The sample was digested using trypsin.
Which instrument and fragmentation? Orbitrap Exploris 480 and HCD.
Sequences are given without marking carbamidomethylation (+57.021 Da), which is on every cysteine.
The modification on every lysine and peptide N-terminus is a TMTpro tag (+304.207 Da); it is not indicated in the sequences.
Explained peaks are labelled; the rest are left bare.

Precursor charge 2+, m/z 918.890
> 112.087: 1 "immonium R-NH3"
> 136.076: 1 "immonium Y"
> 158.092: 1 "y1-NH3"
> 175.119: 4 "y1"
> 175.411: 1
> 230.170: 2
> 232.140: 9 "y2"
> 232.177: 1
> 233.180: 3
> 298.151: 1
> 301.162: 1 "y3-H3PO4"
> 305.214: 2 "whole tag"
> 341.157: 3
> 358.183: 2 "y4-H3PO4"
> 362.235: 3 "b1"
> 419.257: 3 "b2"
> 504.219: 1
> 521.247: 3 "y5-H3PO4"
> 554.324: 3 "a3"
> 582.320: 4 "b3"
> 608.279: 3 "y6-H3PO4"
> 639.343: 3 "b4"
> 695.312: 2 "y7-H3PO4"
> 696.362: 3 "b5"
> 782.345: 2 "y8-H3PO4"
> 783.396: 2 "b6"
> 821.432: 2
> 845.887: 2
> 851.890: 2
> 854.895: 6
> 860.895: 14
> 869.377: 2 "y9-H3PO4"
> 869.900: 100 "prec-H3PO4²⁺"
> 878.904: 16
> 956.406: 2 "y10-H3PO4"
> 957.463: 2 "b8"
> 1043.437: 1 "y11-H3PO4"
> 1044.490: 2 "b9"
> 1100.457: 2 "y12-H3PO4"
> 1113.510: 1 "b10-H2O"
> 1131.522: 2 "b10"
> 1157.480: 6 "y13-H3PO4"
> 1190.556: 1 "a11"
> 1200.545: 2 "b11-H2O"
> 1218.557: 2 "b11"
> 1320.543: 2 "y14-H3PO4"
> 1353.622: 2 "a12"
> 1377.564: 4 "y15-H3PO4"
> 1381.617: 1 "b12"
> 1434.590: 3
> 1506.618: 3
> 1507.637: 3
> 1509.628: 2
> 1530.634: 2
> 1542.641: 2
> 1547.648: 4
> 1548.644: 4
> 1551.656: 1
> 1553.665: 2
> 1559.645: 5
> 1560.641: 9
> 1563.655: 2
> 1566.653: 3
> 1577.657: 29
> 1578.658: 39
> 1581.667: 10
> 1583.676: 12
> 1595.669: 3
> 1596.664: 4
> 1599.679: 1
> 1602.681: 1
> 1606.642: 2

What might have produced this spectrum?
- GGYGGSSSSSSYGS(ph)GR, 99%